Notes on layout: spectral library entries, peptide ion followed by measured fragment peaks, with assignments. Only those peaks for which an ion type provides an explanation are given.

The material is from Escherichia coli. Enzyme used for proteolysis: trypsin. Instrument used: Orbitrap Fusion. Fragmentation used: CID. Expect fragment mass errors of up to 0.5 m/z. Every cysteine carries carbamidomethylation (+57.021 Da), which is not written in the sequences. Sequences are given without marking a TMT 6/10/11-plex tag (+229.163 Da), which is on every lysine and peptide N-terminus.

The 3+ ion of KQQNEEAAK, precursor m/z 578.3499
376.26 = 198 (y1); 422.44 = 232 (b3++); 447.19 = 241 (y2)
479.53 = 466 (b4++); 518.34 = 450 (y3); 519.53 = 90 (y3 13C)
543.88 = 714 (b5++); 572.62 = 999 (precursor-H2O+++); 608.39 = 797 (b6++)
643.92 = 429 (b7++); 647.38 = 330 (y4); 648.36 = 115 (y4 13C)
679.50 = 288 (b8++); 776.42 = 161 (y5); 890.41 = 138 (y6)
Confidence in the match: secure

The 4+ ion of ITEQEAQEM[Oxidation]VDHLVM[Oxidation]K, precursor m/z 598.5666
376.22 = 358 (y1); 497.73 = 401 (y10+++); 523.32 = 999 (y2)
524.33 = 294 (y2 13C); 573.30 = 262 (b3); 579.75 = 280 (b8++)
682.07 = 755 (y9++); 745.79 = 652 (y10++); 781.87 = 261 (y11++)
828.80 = 426 (b12++); 830.51 = 283 (b5); 885.39 = 933 (b13++)
934.84 = 257 (b14++)
Confidence in the match: secure